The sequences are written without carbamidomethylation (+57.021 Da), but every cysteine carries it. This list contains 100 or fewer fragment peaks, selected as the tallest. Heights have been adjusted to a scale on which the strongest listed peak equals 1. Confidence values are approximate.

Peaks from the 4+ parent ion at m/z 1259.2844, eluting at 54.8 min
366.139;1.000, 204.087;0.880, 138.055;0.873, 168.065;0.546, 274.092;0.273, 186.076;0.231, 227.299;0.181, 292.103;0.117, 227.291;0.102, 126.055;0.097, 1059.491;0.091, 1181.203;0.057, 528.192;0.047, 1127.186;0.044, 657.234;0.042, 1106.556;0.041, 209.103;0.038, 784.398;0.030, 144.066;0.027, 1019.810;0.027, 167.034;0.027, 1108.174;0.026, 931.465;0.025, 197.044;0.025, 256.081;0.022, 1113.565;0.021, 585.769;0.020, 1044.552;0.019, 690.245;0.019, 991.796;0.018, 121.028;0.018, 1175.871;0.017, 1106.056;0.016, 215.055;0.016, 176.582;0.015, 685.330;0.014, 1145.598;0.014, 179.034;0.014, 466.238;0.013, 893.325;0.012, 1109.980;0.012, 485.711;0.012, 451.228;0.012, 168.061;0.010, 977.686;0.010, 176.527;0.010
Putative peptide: HAELSFVFLTDGVTGN[Glycan:HexNAc4Hex5Fuc1NeuAc1]DSLHESAHSM[Oxidation]R picked at isotope +1, 90%
Theoretical neutral mass: 5032.1072 Da
Bonds covered: 9 of 26
Taxon: Homo sapiens
Precursor neutral mass: 5033.108 Da (M+1 peak)
Fragment assignments: 138.06 = HexNAc fragment, 144.07 = HexNAc fragment, 168.07 = HexNAc-2H2O, 186.08 = HexNAc-H2O, 204.09 = HexNAc, 209.10 = b2, 274.09 = NeuAc-H2O, 292.10 = NeuAc, 366.14 = HexHexNAc, 451.23 = b4, 466.24 = b8++, 485.71 = y8++, 528.19 = Hex2HexNAc, 585.77 = y10++, 657.23 = HexHexNAcNeuAc, 685.33 = b6, 784.40 = b7, 931.47 = b8, 991.80 = Y0+++, 1044.55 = b9, 1059.49 = Y1+++, 1108.17 = Y1+Fuc+++, 1127.19 = Y2+++, 1145.60 = b10, 1175.87 = Y2+Fuc+++, 1181.20 = Y3+++

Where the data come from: Sample organism: Homo sapiens. The proteins were cleaved with trypsin. For these measurements the instrument was Orbitrap Exploris 480 and fragmentation was done by HCD.